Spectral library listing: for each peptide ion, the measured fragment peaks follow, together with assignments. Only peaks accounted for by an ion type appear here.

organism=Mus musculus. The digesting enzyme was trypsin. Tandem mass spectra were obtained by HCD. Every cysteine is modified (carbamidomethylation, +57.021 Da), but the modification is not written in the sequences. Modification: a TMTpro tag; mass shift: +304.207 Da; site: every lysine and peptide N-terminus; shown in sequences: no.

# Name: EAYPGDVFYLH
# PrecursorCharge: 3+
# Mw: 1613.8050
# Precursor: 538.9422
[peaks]
(120.081 6) [F immonium]
(136.076 100) [Y immonium]
(155.081 7) [PG internal]
(156.077 64) [y1]
(219.149 1) [VF-CO internal]
(247.144 3) [VF internal]
(251.150 3) [y2-H2O]
(269.161 16) [y2]
(270.108 30) [PGD internal]
(272.124 2) [GDV internal]
(283.144 3) [FY-CO internal]
(305.214 1) [whole tag]
(311.139 3) [FY internal]
(362.171 3) [DVF internal]
(369.176 8) [PGDV internal]
(406.262 3) [a1]
(410.207 3) [VFY internal]
(419.192 2) [GDVF internal]
(432.224 9) [y3]
(433.172 2) [YPGD internal]
(434.257 33) [b1]
(465.230 1) [y8-H2O++]
(474.235 17) [y8++]
(477.300 9) [a2]
(505.294 99) [b2]
(516.245 5) [PGDVF internal]
(523.291 1) [VFYL internal]
(525.234 2) [DVFY internal]
(579.292 15) [y4]
(640.362 23) [a3]
(668.357 73) [b3]
(678.361 6) [y5]
(679.308 6) [PGDVFY internal]
(793.389 9) [y6]
(850.408 18) [y7]
(937.458 8) [b6]
(947.461 16) [y8]
Est. probability: 99%

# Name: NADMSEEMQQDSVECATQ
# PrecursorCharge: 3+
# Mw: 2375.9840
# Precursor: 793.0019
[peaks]
(147.076 80) [y1]
(187.071 10) [AD internal]
(199.071 15) [SE-H2O internal]
(217.082 12) [SE internal]
(230.113 10) [y2-H2O]
(231.097 12) [y2-NH3]
(241.082 9) [EE-H2O internal]
(244.092 9) [QD internal]
(248.124 58) [y2]
(259.092 16) [EE internal]
(260.106 14) [MQ internal]
(290.081 12) [EC internal]
(301.151 10) [y3-H2O]
(305.214 9) [whole tag]
(333.122 12) [CAT internal]
(419.256 15) [b1]
(490.294 12) [b2]
(605.321 68) [b3]
(736.361 60) [b4]
(805.382 21) [b5-H2O]
(823.393 42) [b5]
(934.424 8) [b6-H2O]
(952.435 52) [b6]
(1081.478 100) [b7]
(1212.518 44) [b8]
(1340.579 28) [b9]
Est. probability: 99%

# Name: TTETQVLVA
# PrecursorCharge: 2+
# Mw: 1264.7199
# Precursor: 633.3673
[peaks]
(189.123 17) [y2]
(406.262 12) [b1]
(489.299 3) [b2-H2O]
(507.309 12) [b2]
(636.352 65) [b3]
(719.388 13) [b4-H2O]
(737.399 20) [b4]
(837.464 5) [a5]
(847.446 8) [b5-H2O]
(865.457 100) [b5]
(936.529 3) [a6]
(964.526 34) [b6]
(1077.612 8) [b7]
Est. probability: 99%

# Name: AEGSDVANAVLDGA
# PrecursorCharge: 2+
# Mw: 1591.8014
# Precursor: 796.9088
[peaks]
(147.076 12) [y2]
(244.093 9) [y3-H2O]
(257.124 9) [ANA internal]
(262.103 10) [y3]
(285.156 10) [VAN internal]
(286.140 5) [DVA internal]
(328.186 4) [VLD internal]
(357.176 7) [y4-H2O]
(375.187 9) [y4]
(376.251 13) [b1]
(505.294 14) [b2]
(562.315 6) [b3]
(649.347 6) [b4]
(746.366 6) [b5-H2O]
(764.374 100) [b5]
(863.443 47) [b6]
(934.479 36) [b7]
(935.483 36) [b7 isotope]
(1048.522 19) [b8]
(1049.525 25) [b8 isotope]
(1119.559 21) [b9]
(1218.627 9) [b10]
Est. probability: 99%